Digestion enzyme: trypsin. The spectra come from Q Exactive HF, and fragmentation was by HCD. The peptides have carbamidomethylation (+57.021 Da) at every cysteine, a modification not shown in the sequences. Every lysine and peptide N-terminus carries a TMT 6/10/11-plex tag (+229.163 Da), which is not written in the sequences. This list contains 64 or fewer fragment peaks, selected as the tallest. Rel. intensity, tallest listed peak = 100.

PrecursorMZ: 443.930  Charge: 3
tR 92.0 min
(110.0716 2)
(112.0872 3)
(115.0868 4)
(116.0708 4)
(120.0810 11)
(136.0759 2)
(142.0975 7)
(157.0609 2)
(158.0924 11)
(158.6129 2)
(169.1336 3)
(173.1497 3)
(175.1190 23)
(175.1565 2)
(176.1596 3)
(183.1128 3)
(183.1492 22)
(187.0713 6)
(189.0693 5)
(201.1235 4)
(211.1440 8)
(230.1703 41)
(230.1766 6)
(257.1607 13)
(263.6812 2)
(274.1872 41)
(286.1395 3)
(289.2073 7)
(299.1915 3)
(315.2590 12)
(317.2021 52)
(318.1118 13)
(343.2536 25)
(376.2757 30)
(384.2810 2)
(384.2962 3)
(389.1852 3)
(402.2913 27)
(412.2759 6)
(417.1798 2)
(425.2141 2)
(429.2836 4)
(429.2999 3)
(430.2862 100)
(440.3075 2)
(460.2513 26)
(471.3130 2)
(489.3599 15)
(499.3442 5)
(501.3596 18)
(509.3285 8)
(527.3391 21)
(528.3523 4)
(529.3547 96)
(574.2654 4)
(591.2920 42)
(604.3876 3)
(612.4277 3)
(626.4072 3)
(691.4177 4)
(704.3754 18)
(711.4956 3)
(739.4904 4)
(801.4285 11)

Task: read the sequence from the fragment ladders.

Converting the precursor at m/z 443.930 (3+) to neutral mass gives 1328.768 Da.

From the C-terminus, the y series, with water plus one proton (19.018) as its origin:
y1 175.1190: +156.1012 = R
y2 274.1872: +99.0682 = V
y? 460.2513: +186.0641 = a gap, perhaps W, or A + D, or E + G
y? 591.2920: +131.0407 = M
y? 704.3754: +113.0834 = L/I
y? 801.4285: +97.0531 = P
Spacing between the final y ion and MH+: 528.35 = residues left unassigned

b series (read from the N-terminus; start 1.007, a proton):
b1 317.2021: +316.1948 = S with the terminal +229.16
b2 430.2862: +113.0841 = L/I
b3 529.3547: +99.0685 = V
b4 626.4072: +97.0525 = P
b5 739.4904: +113.0832 = L/I

These singly charged ions give only part of the sequence: SLVPLM[186.0641]VR. Any L could be I.

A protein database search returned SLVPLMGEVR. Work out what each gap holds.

GE weighs 186.064, for the gap of 186.0641.
The whole peptide comes to 1328.769 Da, against 1328.768 measured.

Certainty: 0.99
Peak assignments:
m/z 112.0872: Imm-R-NH3
m/z 158.0924: y1-NH3+
m/z 175.1190: y1+
m/z 183.1492: internal PL-CO
m/z 187.0713: internal GE
m/z 189.0693: internal MG
m/z 211.1440: internal PL
m/z 230.1703: cleaved tag
m/z 257.1607: y2-NH3+
m/z 274.1872: y2+
m/z 286.1395: internal GEV
m/z 289.2073: a1+
m/z 317.2021: b1+
m/z 318.1118: internal MGE
m/z 402.2913: a2+
m/z 412.2759: b2-H2O+
m/z 417.1798: internal MGEV
m/z 430.2862: b2+
m/z 460.2513: y4+
m/z 501.3596: a3+
m/z 529.3547: b3+
m/z 574.2654: y5-NH3+
m/z 591.2920: y5+
m/z 626.4072: b4+
m/z 704.3754: y6+
m/z 711.4956: a5+
m/z 739.4904: b5+
m/z 801.4285: y7+